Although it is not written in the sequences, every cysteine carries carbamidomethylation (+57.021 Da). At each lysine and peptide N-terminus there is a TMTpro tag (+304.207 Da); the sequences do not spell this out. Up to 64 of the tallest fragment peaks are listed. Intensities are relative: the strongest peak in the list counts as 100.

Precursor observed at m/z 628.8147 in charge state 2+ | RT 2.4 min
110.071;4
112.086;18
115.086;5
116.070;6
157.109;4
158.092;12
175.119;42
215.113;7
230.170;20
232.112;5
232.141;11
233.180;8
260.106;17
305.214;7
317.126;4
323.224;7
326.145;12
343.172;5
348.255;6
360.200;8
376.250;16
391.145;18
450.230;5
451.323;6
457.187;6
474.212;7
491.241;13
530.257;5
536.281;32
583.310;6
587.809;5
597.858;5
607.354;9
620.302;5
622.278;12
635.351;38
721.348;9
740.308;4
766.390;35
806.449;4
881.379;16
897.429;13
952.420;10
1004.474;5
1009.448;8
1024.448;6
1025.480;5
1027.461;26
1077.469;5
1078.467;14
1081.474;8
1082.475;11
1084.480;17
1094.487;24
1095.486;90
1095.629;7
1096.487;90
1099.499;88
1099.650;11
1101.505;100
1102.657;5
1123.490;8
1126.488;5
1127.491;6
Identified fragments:
112.086 → imm R-NH3
157.109 → y1-H2O
158.092 → y1-NH3
175.119 → y1
215.113 → y2-NH3
232.141 → y2
305.214 → intact tag
317.126 → int. MQG
343.172 → y3-NH3
348.255 → a1
360.200 → y3
376.250 → b1
391.145 → int. CVM
474.212 → y4-NH3
491.241 → y4
536.281 → b2
607.354 → a3
620.302 → p-NH3++
622.278 → y5
635.351 → b3
721.348 → y6
766.390 → b4
881.379 → y7
897.429 → b5
1025.480 → b6
Interpretation: ACVMMQGR
Match probability: 0.99
Modified residues: only the fixed ones
Formula: C44[13C]7H90N14[15N]2O14S3
Monoisotopic mass: 1255.6160 Da
Precursor mass error: -0.9 ppm
Explained intensity: 34%
Backbone bonds with an ion: 7 of 7
Organism: Homo sapiens

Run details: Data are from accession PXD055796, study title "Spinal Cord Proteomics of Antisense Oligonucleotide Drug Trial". Sample source (organism): Homo sapiens. Conditions of this sample: run type: fraction series; material: spinal cord tissue; extract: high-pH reversed-phase peptide fraction; fraction: 87. The digest was prepared with trypsin. Mass spectrometer: Orbitrap Astral. Fragmentation method: HCD.